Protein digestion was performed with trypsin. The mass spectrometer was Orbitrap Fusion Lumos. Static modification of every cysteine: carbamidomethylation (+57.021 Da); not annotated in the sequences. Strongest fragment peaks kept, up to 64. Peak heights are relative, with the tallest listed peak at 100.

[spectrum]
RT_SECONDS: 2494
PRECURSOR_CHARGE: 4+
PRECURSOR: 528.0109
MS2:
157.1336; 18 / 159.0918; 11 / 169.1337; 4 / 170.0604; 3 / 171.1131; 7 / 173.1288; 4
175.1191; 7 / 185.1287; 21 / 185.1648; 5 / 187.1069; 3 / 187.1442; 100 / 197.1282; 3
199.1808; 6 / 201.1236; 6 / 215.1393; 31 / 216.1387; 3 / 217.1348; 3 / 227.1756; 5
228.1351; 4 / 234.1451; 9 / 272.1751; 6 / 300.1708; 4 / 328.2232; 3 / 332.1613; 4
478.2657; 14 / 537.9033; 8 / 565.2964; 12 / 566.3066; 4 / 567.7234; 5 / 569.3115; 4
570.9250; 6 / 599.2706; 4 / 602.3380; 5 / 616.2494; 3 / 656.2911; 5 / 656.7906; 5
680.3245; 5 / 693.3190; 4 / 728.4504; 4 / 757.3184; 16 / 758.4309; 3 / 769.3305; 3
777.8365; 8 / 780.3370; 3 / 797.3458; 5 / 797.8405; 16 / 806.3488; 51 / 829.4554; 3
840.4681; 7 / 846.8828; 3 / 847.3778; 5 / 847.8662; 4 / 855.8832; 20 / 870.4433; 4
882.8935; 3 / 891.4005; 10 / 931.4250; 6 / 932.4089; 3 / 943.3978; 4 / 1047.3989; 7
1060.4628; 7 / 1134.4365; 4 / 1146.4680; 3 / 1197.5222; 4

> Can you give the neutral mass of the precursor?
Neutral mass: 2108.014 Da; formula: (m/z − 1.00728) × 4.

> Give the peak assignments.
234.1451 -> y2 +SK | 478.2657 -> y4 +PF | 565.2964 -> y5 +S | 680.3245 -> y6 +N(deam) | 931.4250 -> y8 +NH | 1060.4628 -> y9 +E | 1197.5222 -> y10 +H | 599.2706 -> y10++ | 656.2911 -> y11++ +N | 777.8365 -> y13++ +GW | 806.3488 -> y14++ +G | 537.9033 -> y14+++ | 855.8832 -> y15++ +V | 570.9250 -> y15+++ | 891.4005 -> y16++ +A | 215.1393 -> b2 +TL | 328.2232 -> b3 +L | 769.3305 -> y13-NH3++ | 797.3458 -> y14-H2O++ | 797.8405 -> y14-NH3++ | 846.8828 -> y15-H2O++ | 847.3778 -> y15-NH3++ | 882.8935 -> y16-NH3++ | 197.1282 -> b2-H2O | 187.1442 -> a2 | 157.1336 -> int(LA-CO) | 171.1131 -> int(AV) | 185.1287 -> int(LA) | 199.1808 -> int(LL-CO) | 227.1756 -> int(LL) | 228.1351 -> int(AVG) | 332.1613 -> int(SPF) | 159.0918 -> imm(W) | 656.7906 -> y11++ isotope

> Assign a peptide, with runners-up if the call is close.
TLLAVGGWNHENHN(deam)SPFSK
Estimated confidence: 95%

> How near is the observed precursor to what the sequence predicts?
Theory gives m/z 528.0092; the error is then +3.3 ppm.